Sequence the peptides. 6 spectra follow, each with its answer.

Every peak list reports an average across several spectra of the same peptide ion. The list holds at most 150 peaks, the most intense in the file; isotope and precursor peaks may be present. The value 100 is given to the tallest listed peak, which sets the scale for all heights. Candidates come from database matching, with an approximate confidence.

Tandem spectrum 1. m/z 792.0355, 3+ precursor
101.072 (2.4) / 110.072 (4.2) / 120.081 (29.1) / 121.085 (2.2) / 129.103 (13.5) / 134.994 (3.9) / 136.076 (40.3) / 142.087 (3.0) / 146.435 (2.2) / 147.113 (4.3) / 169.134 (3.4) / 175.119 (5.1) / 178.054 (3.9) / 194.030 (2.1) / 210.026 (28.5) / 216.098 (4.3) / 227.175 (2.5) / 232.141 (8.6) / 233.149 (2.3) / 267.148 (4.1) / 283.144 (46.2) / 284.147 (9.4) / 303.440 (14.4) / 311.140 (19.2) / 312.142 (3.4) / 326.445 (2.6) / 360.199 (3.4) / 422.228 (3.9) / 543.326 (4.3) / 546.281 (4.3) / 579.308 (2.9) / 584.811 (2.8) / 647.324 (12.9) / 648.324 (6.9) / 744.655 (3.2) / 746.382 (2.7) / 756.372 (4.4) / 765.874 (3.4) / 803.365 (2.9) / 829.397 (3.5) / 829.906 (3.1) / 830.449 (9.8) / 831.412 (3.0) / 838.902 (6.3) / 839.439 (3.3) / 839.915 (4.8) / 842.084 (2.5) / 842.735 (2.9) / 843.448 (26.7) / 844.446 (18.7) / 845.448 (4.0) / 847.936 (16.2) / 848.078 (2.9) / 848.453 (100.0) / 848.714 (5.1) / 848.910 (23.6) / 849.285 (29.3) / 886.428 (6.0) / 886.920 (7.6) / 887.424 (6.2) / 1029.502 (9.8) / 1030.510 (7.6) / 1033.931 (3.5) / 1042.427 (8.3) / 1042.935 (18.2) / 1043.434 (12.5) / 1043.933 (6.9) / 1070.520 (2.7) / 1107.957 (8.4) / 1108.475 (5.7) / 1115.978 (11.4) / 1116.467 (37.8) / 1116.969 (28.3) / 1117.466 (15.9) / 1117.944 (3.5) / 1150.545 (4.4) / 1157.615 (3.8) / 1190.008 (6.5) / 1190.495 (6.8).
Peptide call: YFFC[Carbamidomethyl]NELNEKGEPVTWQGR
Assignment confidence: 99%
Order taken from the database: Y1-F2, F3-E9, G11-E12, P13-V14
Identified fragments: [(101.072, "imm(Q)"), (120.081, "imm(F)"), (121.085, "imm(F) isotope"), (136.076, "imm(Y)"), (175.119, "y1"), (232.141, "y2"), (233.149, "y2 isotope"), (283.144, "a2"), (284.147, "a2 isotope"), (311.140, "b2"), (312.142, "b2 isotope"), (360.199, "y3"), (422.228, "y7(2+)"), (546.281, "y4"), (579.308, "y10(2+)"), (647.324, "y5"), (648.324, "y5 isotope"), (843.448, "y7"), (844.446, "y7 isotope"), (845.448, "y7 2nd isotope"), (1029.502, "y9"), (1030.510, "y9 isotope"), (1157.615, "y10")]

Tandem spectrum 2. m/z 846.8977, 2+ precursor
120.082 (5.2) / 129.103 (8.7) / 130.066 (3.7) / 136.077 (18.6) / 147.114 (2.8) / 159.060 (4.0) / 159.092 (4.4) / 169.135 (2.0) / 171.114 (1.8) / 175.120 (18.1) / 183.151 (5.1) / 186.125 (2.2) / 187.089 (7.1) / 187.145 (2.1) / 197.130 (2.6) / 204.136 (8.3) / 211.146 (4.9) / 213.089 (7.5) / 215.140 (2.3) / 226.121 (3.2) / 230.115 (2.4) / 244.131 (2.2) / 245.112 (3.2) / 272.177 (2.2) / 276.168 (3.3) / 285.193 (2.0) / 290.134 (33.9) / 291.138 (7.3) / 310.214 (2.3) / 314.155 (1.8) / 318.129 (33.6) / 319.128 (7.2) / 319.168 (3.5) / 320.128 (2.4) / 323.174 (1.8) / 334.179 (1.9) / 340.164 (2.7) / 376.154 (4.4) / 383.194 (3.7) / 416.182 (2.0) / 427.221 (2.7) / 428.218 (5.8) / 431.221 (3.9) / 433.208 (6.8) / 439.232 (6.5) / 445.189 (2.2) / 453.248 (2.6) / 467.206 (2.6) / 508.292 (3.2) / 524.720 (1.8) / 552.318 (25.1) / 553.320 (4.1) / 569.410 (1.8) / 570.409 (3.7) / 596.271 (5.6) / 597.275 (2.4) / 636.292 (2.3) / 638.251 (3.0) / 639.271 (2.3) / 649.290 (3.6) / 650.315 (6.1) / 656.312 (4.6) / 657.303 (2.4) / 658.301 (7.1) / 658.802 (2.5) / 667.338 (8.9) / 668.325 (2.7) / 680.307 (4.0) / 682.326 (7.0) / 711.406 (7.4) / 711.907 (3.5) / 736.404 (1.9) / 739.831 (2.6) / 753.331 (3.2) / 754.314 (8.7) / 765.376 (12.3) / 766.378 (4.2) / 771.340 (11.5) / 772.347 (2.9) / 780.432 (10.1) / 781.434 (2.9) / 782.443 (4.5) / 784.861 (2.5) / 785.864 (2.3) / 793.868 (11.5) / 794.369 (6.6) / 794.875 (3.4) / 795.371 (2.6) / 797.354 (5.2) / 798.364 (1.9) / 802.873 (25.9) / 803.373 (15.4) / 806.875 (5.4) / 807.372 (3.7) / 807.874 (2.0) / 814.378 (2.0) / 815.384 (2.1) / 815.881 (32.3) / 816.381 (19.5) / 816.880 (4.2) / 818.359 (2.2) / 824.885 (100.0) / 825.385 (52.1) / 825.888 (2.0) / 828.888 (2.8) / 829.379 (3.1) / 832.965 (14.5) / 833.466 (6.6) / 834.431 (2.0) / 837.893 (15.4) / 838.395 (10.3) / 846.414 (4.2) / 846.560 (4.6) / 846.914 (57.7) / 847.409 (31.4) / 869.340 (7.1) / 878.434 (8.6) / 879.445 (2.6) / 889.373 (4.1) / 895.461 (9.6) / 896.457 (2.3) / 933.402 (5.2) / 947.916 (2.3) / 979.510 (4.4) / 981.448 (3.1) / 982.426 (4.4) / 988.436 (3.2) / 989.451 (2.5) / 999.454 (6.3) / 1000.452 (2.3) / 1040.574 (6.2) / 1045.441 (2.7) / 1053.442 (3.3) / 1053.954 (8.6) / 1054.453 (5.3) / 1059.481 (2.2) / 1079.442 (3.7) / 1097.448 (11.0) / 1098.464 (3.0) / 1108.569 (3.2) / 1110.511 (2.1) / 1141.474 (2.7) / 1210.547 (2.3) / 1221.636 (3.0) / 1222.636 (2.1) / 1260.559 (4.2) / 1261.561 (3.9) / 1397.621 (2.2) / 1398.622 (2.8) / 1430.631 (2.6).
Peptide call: LGYPITDDLDIYTR plus a potassium ion in place of a proton (+37.956 Da), site not determined
Assignment confidence: 99%
Identified fragments: [(136.077, "imm(Y)"), (171.114, "b2"), (175.120, "y1"), (276.168, "y2"), (334.179, "b3"), (431.221, "b4"), (439.232, "y3"), (467.206, "y7(2+)"), (524.720, "y8(2+)"), (552.318, "y4"), (553.320, "y4 isotope"), (650.315, "y5-NH3"), (667.338, "y5"), (680.307, "y11(2+)"), (753.331, "y12-NH3(2+)"), (780.432, "y6"), (781.434, "y6 isotope"), (837.893, "parent-H2O(2+)"), (838.395, "parent-H2O(2+) isotope"), (933.402, "y7"), (1141.474, "b10")]

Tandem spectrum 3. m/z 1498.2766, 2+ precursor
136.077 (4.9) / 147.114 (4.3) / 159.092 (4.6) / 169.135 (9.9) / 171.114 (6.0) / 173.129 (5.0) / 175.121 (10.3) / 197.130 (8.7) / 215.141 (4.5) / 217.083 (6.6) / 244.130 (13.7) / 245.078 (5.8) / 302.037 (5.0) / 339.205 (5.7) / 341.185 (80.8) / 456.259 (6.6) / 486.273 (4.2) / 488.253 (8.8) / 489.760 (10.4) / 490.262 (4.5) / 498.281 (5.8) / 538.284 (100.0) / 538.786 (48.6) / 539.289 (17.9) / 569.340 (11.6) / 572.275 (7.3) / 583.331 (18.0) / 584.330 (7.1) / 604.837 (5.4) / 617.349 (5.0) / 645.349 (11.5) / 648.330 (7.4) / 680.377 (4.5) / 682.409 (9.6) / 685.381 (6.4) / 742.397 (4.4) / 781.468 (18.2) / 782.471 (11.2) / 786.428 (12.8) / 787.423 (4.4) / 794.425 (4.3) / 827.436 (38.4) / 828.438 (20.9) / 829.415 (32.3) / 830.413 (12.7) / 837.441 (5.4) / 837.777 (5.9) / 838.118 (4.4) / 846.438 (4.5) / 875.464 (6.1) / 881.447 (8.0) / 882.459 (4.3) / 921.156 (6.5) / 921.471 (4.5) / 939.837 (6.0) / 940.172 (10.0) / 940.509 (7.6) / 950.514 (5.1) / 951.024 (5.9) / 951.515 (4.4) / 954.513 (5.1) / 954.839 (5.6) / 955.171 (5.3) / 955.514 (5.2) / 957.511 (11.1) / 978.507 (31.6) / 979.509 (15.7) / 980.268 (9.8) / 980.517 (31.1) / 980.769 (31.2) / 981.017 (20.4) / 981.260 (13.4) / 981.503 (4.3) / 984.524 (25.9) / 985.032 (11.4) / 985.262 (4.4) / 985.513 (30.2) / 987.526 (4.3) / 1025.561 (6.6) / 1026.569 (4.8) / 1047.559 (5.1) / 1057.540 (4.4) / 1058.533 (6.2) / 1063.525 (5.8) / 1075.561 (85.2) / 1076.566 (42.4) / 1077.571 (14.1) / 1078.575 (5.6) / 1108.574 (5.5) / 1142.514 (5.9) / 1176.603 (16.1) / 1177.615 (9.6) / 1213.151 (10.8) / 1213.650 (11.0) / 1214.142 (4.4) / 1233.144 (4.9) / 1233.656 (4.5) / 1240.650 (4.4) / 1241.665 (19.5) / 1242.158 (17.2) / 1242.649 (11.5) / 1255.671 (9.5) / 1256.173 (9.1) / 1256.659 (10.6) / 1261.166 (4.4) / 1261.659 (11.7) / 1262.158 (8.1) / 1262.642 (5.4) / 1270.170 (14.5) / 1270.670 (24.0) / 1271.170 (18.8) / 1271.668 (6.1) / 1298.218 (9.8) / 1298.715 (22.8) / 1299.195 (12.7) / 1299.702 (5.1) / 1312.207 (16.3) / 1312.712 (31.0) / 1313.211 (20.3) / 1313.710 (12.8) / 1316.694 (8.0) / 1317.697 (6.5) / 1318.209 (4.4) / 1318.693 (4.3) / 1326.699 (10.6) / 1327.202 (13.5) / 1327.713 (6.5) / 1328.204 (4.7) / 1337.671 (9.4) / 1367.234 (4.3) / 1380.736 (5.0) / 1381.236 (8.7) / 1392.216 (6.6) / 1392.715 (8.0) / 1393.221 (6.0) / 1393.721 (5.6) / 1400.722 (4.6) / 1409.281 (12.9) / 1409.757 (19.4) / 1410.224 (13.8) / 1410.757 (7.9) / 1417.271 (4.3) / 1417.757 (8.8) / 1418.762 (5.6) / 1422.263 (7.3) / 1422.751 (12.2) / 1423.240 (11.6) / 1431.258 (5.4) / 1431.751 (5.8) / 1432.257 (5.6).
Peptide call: PVM[Oxidation]LGGPLAEDRGFILHTPPSNFASSIR
Assignment confidence: 98%
Order taken from the database: P1-V2, P7-E10, R12-H17, F23-I27
Identified fragments: [(169.135, "a2"), (175.121, "y1"), (197.130, "b2"), (339.205, "internal GPLA"), (680.377, "y6"), (794.425, "y7"), (881.447, "y8"), (882.459, "y8 isotope"), (950.514, "y17(2+)"), (951.024, "y17(2+) isotope"), (951.515, "y17(2+) 2nd isotope"), (978.507, "y9"), (979.509, "y9 isotope"), (981.503, "b10"), (1057.540, "y10-H2O"), (1058.533, "y10-NH3"), (1063.525, "y19-H2O(2+)"), (1075.561, "y10"), (1076.566, "y10 isotope"), (1077.571, "y10 2nd isotope"), (1078.575, "y10 3rd isotope"), (1176.603, "y11"), (1177.615, "y11 isotope"), (1213.151, "y22(2+)"), (1213.650, "y22(2+) isotope"), (1214.142, "y22(2+) 2nd isotope"), (1233.144, "y23-NH3(2+)"), (1233.656, "y23-NH3(2+) isotope"), (1241.665, "y23(2+)"), (1242.158, "y23(2+) isotope"), (1242.649, "y23(2+) 2nd isotope"), (1261.166, "y24-H2O(2+)"), (1261.659, "y24-NH3(2+)"), (1262.158, "y24-NH3(2+) isotope"), (1262.642, "y24-NH3(2+) 2nd isotope"), (1270.170, "y24(2+)"), (1270.670, "y24(2+) isotope"), (1271.170, "y24(2+) 2nd isotope"), (1271.668, "y24(2+) 3rd isotope"), (1326.699, "y25(2+)"), (1327.202, "y25(2+) isotope"), (1327.713, "y25(2+) 2nd isotope"), (1328.204, "y25(2+) 3rd isotope"), (1409.757, "y13-NH3"), (1410.757, "y13-NH3 isotope")]

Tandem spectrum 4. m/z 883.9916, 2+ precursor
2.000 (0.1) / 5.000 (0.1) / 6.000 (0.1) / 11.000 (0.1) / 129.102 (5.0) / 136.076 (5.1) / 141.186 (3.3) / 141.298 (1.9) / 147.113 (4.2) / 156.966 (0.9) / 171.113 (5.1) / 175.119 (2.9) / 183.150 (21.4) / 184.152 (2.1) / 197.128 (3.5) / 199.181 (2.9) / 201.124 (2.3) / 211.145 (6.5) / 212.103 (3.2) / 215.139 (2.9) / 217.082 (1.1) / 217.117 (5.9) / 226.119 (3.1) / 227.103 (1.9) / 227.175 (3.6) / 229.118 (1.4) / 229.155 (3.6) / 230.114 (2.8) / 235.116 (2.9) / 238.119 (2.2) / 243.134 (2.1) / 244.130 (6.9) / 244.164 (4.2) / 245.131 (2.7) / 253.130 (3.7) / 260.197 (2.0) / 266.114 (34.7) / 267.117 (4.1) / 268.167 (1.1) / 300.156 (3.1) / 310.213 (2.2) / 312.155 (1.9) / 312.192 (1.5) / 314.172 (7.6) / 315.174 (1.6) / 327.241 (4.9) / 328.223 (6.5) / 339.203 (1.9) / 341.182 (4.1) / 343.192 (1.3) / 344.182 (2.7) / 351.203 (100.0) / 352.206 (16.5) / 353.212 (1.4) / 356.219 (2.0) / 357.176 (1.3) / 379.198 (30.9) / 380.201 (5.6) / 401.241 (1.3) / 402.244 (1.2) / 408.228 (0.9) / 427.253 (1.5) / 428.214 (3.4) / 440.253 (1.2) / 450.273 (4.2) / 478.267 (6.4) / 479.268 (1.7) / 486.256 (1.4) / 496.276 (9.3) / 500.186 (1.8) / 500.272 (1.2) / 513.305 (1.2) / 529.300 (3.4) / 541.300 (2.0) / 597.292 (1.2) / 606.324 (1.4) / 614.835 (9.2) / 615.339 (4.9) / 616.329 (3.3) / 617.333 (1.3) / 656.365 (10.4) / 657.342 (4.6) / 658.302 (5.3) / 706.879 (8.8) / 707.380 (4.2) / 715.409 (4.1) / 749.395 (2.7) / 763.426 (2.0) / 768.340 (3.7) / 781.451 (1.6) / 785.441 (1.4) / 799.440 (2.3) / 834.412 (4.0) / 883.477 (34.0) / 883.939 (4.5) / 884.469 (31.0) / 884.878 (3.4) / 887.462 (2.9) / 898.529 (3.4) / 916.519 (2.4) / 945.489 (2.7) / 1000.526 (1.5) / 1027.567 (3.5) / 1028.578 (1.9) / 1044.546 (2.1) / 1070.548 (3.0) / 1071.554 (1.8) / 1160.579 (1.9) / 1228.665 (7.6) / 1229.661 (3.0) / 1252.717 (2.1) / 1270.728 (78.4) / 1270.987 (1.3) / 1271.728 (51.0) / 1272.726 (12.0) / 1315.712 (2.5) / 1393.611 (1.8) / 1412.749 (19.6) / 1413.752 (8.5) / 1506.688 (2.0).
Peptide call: IGALPSPNTQQLTATVR
Assignment confidence: 90%
Order taken from the database: I1-G2, P5-S6, P7-T9, Q10-V16
Identified fragments: [(171.113, "b2"), (175.119, "y1"), (606.324, "y11-NH3(2+)"), (614.835, "y11(2+)"), (615.339, "y11(2+) isotope"), (706.879, "y13(2+)"), (707.380, "y13(2+) isotope"), (763.426, "y14(2+)"), (916.519, "y8"), (1228.665, "y11"), (1229.661, "y11 isotope"), (1412.749, "y13"), (1413.752, "y13 isotope")]

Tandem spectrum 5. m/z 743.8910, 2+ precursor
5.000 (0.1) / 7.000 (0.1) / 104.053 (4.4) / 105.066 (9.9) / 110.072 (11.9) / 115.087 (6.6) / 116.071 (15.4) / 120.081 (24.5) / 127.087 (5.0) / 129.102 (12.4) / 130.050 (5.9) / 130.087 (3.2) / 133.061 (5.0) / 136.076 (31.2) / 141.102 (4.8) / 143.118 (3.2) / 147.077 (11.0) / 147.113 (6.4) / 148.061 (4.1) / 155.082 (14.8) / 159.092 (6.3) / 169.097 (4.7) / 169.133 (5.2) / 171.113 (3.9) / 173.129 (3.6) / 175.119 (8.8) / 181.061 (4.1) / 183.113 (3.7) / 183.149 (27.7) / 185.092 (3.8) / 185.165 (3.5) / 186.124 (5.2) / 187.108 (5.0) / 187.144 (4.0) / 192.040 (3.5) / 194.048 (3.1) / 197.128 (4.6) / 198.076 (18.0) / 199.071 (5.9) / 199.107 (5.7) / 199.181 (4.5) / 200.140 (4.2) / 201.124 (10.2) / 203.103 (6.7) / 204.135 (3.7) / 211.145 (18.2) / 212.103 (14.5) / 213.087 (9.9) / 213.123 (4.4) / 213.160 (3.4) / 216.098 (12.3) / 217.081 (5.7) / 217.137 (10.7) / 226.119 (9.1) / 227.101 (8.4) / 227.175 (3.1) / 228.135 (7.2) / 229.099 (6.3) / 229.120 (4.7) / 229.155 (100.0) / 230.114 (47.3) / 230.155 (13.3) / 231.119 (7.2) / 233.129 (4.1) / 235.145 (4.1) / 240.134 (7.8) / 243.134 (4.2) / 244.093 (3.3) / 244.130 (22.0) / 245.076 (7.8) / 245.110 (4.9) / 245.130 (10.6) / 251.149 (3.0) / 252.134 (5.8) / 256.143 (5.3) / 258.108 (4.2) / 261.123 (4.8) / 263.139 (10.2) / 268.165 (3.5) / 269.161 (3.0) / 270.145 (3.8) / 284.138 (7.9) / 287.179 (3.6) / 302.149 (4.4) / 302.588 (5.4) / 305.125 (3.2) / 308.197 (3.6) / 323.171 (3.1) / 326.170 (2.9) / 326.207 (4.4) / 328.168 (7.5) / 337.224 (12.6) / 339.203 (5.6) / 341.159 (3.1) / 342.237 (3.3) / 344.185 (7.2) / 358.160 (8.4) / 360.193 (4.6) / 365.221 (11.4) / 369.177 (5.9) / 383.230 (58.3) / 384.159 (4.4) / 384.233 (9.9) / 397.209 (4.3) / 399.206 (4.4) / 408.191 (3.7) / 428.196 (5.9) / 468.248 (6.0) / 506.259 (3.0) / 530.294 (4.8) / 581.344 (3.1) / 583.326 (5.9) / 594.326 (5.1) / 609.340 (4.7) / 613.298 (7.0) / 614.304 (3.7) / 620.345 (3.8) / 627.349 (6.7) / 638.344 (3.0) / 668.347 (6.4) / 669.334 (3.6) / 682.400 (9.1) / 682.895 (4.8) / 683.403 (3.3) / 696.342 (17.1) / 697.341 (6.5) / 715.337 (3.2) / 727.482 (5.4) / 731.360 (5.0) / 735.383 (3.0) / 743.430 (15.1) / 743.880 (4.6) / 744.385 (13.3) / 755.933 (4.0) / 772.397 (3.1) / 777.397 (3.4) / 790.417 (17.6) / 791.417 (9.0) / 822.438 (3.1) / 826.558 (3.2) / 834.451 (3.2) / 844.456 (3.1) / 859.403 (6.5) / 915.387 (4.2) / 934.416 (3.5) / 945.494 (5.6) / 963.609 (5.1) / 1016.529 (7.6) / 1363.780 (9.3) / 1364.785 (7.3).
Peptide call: DELLATLTDDKPR
Assignment confidence: 90%
Order taken from the database: D1-E2, T8-P12
Identified fragments: [(175.119, "y1"), (217.081, "a2"), (245.076, "b2"), (358.160, "b3"), (383.230, "y3-NH3"), (384.233, "y3-NH3 isotope"), (613.298, "y5-NH3"), (614.304, "y5-NH3 isotope"), (731.360, "y6"), (735.383, "parent-NH3(2+)"), (743.880, "parent(2+)"), (844.456, "y7"), (945.494, "y8"), (1016.529, "y9")]

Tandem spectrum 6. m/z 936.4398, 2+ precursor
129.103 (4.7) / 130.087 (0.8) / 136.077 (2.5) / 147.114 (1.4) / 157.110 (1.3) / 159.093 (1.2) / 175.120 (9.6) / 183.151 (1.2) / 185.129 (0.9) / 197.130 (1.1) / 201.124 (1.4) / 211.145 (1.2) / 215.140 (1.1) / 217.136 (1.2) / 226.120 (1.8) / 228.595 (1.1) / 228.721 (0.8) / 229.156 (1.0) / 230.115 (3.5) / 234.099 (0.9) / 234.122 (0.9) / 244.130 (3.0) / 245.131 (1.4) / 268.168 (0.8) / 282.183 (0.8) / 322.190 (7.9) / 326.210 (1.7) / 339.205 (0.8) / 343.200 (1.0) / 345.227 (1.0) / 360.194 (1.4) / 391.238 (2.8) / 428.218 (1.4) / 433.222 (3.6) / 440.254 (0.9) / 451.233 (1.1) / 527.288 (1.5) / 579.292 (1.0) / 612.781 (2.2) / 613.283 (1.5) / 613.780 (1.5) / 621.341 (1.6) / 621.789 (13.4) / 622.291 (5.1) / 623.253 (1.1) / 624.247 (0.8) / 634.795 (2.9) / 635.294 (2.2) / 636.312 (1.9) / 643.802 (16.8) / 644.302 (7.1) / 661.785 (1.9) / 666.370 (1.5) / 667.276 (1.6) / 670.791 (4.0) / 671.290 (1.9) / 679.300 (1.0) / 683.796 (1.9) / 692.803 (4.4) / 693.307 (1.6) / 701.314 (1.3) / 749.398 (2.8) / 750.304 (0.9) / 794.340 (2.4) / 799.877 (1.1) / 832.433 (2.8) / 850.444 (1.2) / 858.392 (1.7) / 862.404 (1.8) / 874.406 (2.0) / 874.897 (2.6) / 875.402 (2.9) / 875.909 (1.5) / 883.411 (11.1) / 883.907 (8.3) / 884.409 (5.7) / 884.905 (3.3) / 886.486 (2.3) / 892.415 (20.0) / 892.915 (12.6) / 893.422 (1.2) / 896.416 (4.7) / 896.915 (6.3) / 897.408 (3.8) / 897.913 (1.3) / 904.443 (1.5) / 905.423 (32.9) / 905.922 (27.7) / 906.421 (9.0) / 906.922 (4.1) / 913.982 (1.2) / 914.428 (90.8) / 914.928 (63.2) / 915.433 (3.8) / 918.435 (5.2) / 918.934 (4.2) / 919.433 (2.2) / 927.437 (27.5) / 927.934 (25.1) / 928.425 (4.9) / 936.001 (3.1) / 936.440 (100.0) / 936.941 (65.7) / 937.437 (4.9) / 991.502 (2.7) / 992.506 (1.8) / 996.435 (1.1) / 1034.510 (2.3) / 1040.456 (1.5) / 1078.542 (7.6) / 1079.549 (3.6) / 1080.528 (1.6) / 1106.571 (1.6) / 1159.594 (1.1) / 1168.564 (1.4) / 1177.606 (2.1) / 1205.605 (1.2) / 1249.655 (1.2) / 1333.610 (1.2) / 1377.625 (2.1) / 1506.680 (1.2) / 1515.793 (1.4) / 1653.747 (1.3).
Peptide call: TQLQDAVPMTLGQEFR with a potassium ion in place of a proton (+37.956 Da) (unlocalised)
Assignment confidence: 99%
Identified fragments: [(157.110, "y1-H2O"), (175.120, "y1"), (230.115, "b2"), (268.168, "internal AVP"), (322.190, "y2"), (343.200, "b3"), (428.218, "internal LGQE"), (433.222, "y3-H2O"), (451.233, "y3"), (579.292, "y4"), (624.247, "b5"), (636.312, "y5"), (692.803, "y12-NH3(2+)"), (693.307, "y12-NH3(2+) isotope"), (701.314, "y12(2+)"), (749.398, "y6"), (794.340, "b7"), (832.433, "y7-H2O"), (850.444, "y7"), (927.437, "parent-H2O(2+)"), (927.934, "parent-H2O(2+) isotope"), (928.425, "parent-H2O(2+) 2nd isotope"), (936.440, "parent(2+)"), (936.941, "parent(2+) isotope"), (937.437, "parent(2+) 2nd isotope"), (1078.542, "y9"), (1079.549, "y9 isotope"), (1159.594, "y10-H2O"), (1177.606, "y10")]

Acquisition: Sample organism: Escherichia coli. Fragmentation by HCD.